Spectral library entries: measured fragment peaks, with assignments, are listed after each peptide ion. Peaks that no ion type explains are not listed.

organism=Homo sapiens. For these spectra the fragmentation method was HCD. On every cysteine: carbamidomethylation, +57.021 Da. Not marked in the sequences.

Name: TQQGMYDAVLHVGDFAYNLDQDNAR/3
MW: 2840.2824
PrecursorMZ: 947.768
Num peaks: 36
110.072 7 H immonium
120.081 16 F immonium
136.076 21 Y immonium
175.119 7 y(1)
186.087 6 internal-QG
212.103 15 b(2)-H2O
230.114 100 b(2)
251.151 5 internal-LH
286.142 6 internal-DAV
358.170 16 b(3)
360.200 28 y(3)
415.196 7 b(4)
603.282 51 y(5)
718.312 33 y(6)
831.393 23 y(7)
867.894 38 y(15)++
924.433 16 y(16)++
945.438 34 y(8)
973.974 6 y(17)++
1009.494 21 y(18)++
1066.997 17 y(19)++
1108.500 41 y(9)
1148.550 39 y(20)++
1179.535 22 y(10)
1214.052 8 y(21)++
1242.576 53 y(22)++
1297.595 17 y(23)-H2O++
1298.089 53 y(23)-NH3++
1306.578 28 y(23)++
1326.613 25 y(11)
1441.638 7 y(12)
1481.614 6 y(13)-NH3
1498.656 59 y(13)
1597.723 35 y(14)
1734.770 32 y(15)
1847.869 7 y(16)
Certainty: 99%

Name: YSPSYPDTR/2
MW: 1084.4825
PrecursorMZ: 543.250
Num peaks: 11
136.076 31 Y immonium
185.092 10 internal-SP
223.108 39 a(2)
251.103 13 b(2)
276.167 100 y(2)
330.144 14 b(3)-H2O
488.248 38 y(4)
560.236 30 internal-PSYPD
651.308 31 y(5)
738.345 28 y(6)
835.397 58 y(7)
Certainty: 99%